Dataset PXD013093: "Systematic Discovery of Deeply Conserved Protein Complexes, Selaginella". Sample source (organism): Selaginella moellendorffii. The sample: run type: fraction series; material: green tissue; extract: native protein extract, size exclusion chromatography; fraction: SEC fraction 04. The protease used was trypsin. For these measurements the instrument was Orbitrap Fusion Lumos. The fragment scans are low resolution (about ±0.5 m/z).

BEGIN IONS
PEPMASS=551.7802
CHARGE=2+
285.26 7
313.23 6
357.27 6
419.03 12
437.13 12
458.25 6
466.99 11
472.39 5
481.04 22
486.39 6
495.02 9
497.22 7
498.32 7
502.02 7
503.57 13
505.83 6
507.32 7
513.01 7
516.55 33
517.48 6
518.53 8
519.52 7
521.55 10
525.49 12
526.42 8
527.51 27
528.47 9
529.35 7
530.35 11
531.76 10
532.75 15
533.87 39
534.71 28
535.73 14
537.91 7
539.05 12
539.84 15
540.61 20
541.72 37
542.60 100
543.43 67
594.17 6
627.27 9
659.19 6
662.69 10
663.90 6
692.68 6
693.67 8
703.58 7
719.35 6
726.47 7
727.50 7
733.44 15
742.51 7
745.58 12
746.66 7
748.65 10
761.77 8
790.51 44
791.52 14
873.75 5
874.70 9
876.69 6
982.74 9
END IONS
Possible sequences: {"AAGLGADDLGSR": "90%"}
Modifications: none
Formula: C44H75N15O18
Precursor error: +4.0 ppm
Intensity explained: 29%
Bond coverage: 4 of 11
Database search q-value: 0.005
Observed mass: 1101.546 Da
Peak labels:
285.26  a4
313.23  b4
481.04  y10^2
516.55  y11^2
530.35  y5-17
542.60  precursor-18^2
733.44  y7
790.51  y8
791.52  y8 isotope